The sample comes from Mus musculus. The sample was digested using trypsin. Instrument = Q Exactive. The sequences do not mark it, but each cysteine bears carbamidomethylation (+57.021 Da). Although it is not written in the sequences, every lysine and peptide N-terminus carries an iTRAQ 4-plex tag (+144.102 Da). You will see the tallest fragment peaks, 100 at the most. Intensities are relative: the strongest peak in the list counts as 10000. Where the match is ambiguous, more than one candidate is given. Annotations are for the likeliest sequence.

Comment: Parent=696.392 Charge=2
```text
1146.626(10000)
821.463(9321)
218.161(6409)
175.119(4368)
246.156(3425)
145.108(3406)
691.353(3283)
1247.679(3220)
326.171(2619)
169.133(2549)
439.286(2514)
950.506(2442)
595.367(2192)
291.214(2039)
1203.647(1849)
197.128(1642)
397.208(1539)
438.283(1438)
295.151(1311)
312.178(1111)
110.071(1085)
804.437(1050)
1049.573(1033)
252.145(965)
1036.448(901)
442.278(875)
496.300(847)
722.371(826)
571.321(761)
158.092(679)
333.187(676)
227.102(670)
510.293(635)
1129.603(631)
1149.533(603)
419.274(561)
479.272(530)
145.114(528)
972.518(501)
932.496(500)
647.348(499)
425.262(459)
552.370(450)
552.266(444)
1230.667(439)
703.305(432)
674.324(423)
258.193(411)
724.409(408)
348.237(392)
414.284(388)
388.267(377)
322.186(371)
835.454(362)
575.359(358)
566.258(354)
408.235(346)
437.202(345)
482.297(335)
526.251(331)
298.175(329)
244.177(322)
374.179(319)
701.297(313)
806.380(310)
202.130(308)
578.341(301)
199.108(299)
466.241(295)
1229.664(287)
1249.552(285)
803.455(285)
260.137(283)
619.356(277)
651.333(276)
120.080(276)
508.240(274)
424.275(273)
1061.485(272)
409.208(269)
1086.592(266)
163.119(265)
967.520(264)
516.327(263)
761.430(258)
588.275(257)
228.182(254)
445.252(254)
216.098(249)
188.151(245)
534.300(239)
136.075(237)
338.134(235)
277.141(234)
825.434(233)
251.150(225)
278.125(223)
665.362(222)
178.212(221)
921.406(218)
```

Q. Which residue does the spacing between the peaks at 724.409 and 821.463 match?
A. The match is proline (P): gap 97.054, residue mass 97.053.

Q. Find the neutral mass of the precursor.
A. Taking the proton mass 1.00728 off the m/z and then multiplying by 2 gives 1390.769 Da.

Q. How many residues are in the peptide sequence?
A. Length: 11 residues.

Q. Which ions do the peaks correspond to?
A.
- y1 +R, 175.12
- y2 +H, 312.18
- y3 +I, 425.26
- y4 +A, 496.30
- y5 +V, 595.37
- y6 +E, 724.41
- y7 +P, 821.46
- y8 +E, 950.51
- y9 +V, 1049.57
- y10 +P, 1146.63
- b1 +T, 246.16
- b3 +PV, 442.28
- b4 +E, 571.32
- b8, 967.52
- y1-NH3, 158.09
- y2-NH3, 295.15
- y3-NH3, 408.24
- y4-NH3, 479.27
- y5-NH3, 578.34
- y7-H2O, 803.46
- y7-NH3, 804.44
- y8-H2O, 932.50
- y10-NH3, 1129.60
- a1, 218.16
- a3, 414.28
- int. PV-CO, 169.13
- int. PV, 197.13
- int. EP-CO, 199.11
- int. EP, 227.10
- int. IH, 251.15
- int. AIH, 322.19
- int. PVE, 326.17
- int. PEVA, 397.21
- int. PEVAI, 510.29
- int. PVEPE, 552.27
- int. PEVAIH, 647.35
- int. PVEPEV, 651.33
- imm(H), 110.07
- intact tag, 145.11

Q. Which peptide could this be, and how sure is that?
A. TPVEPEVAIHR, firm